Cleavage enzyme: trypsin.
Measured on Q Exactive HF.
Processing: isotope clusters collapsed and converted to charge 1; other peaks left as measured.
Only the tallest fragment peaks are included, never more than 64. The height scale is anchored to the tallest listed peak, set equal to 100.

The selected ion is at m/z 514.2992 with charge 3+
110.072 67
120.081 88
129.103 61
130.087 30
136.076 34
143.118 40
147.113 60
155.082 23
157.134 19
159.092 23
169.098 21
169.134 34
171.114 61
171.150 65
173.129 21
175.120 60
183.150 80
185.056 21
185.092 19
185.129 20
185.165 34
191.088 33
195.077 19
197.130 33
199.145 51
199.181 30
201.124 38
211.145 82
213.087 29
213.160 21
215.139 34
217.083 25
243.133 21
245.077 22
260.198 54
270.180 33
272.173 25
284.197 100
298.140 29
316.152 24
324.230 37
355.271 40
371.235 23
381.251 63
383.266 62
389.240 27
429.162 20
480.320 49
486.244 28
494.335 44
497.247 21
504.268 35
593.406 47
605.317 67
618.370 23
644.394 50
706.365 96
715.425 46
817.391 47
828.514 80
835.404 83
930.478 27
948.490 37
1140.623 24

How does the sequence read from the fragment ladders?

The precursor, m/z 514.2992 with charge state 3+, has neutral mass 1539.876 Da.

The y series is read from the C-terminus and starts from water plus a proton (19.018):
y1 147.113: +128.095 = K
y2 260.198: +113.085 = L/I
y3 389.240: +129.042 = E
y4 504.268: +115.028 = D
y5 605.317: +101.049 = T
y6 706.365: +101.048 = T
y7 835.404: +129.039 = E
y8 948.490: +113.086 = L/I
What remains between the final y ion and the whole peptide (MH+)? 592.39 = a gap that this step does not resolve

The b series is read from the N-terminus and starts from a proton (1.007):
b2 171.114: +170.107 = a gap consistent with A + V, or G + L/I
b3 284.197: +113.083 = L/I
b4 383.266: +99.069 = V
b5 480.320: +97.054 = P
b6 593.406: +113.086 = L/I

Sequence with mass gaps: {170.107}LVPLLETTDELK. Mass does not tell L from I, so L stands for either.

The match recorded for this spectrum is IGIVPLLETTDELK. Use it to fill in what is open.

IG accounts for the 170.107 gap (calc. 170.106).
Its calculated mass is 1539.876 Da, and the precursor gives 1539.876.

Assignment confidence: secure, 99%
Marked peaks: 284.197 = b3; 706.365 = y6; 835.404 = y7; 605.317 = y5; 383.266 = b4; 129.103 = y1-H2O; 171.114 = b2; 147.113 = y1; 260.198 = y2; 480.320 = b5; 817.391 = y7-H2O; 593.406 = b6; 143.118 = a2; 355.271 = a4; 324.230 = internal-PLL; 948.490 = y8; 504.268 = y4; 270.180 = internal-GIV; 130.087 = y1-NH3; 389.240 = y3; 930.478 = y8-H2O; 1140.623 = y10-H2O